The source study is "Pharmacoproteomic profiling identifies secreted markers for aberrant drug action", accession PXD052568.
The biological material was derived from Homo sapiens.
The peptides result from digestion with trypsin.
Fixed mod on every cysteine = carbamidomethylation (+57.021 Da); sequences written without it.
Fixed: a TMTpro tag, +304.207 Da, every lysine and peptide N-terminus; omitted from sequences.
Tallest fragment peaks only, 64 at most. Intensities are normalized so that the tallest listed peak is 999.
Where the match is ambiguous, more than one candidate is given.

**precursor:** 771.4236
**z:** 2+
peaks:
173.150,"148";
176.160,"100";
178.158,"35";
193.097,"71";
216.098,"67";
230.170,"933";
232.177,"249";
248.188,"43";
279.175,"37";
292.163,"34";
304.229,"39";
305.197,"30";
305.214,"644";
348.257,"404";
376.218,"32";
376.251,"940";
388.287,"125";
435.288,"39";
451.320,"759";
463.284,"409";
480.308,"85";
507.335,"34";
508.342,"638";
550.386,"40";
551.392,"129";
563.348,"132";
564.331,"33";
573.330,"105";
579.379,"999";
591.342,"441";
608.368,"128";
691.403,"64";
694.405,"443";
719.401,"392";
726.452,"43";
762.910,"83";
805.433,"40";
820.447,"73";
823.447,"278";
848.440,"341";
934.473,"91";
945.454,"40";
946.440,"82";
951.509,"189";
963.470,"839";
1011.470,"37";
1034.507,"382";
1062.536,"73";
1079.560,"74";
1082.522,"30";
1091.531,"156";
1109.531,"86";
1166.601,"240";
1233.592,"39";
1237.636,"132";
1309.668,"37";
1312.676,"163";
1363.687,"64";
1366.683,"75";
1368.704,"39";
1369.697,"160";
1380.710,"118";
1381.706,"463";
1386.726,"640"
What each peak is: internal SQ (216.10); cleaved tag (305.21); a1 (348.26); b1 (376.25); a2 (435.29); y1 (451.32); b2 (463.28); y2 (508.34); a3 (563.35); b3-H2O (573.33); y3 (579.38); b3 (591.34); a4 (691.40); y4 (694.41); b4 (719.40); p-NH3++ (762.91); y5-H2O (805.43); a5 (820.45); y5 (823.45); b5 (848.44); y6-NH3 (934.47); b6-H2O (945.45); b6-NH3 (946.44); y6 (951.51); b6 (963.47); b7 (1034.51); y7-NH3 (1062.54); y7 (1079.56); b8 (1091.53); y8 (1166.60)
Interpretation: ASQQEDAGK - very strong
PTMs: only the fixed ones | Monoisotopic mass: 1540.8342 Da | Protein match: V-set and transmembrane domain-containing protein 2-like protein (VSTM2L, Q96N03) | Taxon: Homo sapiens